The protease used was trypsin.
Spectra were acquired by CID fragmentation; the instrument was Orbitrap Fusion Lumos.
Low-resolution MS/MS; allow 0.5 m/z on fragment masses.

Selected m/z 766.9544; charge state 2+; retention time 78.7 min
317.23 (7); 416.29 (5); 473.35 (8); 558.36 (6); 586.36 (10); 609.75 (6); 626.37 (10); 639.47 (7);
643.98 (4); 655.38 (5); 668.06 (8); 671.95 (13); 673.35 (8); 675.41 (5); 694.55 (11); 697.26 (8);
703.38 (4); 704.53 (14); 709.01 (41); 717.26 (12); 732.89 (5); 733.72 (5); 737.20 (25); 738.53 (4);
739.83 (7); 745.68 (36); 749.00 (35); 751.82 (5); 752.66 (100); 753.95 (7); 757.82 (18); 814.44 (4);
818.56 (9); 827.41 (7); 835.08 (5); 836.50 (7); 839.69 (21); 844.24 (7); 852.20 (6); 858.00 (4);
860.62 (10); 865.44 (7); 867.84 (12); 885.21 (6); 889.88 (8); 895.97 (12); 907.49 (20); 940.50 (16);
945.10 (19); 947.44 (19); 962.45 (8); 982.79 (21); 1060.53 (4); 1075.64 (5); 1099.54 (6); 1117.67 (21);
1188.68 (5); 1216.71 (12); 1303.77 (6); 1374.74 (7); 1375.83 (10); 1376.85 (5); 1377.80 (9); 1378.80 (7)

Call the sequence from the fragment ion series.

With m/z 766.9544 and charge 2+, the precursor has a neutral mass of 1531.894 Da.

y ions: C-terminus first, starting mass water plus a proton (19.018):
y 626.37: +607.35 = residues not identified by this step
y 860.62: +234.25 = a gap consistent with A + Y, or F + S, or H + P, or M(+15.99) + S
y 947.44: +86.82 = S
y 1060.53: +113.09 = L/I
y 1117.67: +57.14 = G
y 1216.71: +99.04 = V
Step from the final y ion to the whole peptide (MH+): 316.19 = S with the terminal +229.16

The b ions, taken from the N-terminus, build up from a proton (1.007):
b1 317.23: +316.22 = S with the terminal +229.16
b2 416.29: +99.06 = V
b3 473.35: +57.06 = G
b4 586.36: +113.01 = L/I
b5 673.35: +86.99 = S
b6 836.50: +163.15 = Y
b7 907.49: +70.99 = A
b9 1075.64: +168.15 = a gap consistent with A + P
b10 1188.68: +113.04 = L/I
Last b -> MH+ - H2O (whole peptide): 326.21 = tentatively Y + Y

What the steps support is [TMT6plex]-SVGLSYA(168.15 Da)L(326.21 Da); they leave the rest open. Each L may be isoleucine.

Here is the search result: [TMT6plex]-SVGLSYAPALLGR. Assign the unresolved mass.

PA weighs 168.090, for the gap of 168.15.
LGR weighs 326.207, for the gap of 326.21.
Calculated mass 1531.893 Da; observed 1531.894 Da.

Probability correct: 99%
Assigned peaks: 626.37 y6, 860.62 y8, 947.44 y9, 1060.53 y10, 1117.67 y11, 1216.71 y12, 317.23 b1, 416.29 b2, 473.35 b3, 586.36 b4, 673.35 b5, 836.50 b6, 907.49 b7, 1075.64 b9, 1188.68 b10, 1099.54 y11-H2O, 655.38 b5-H2O, 558.36 a4, 757.82 parent-H2O 2+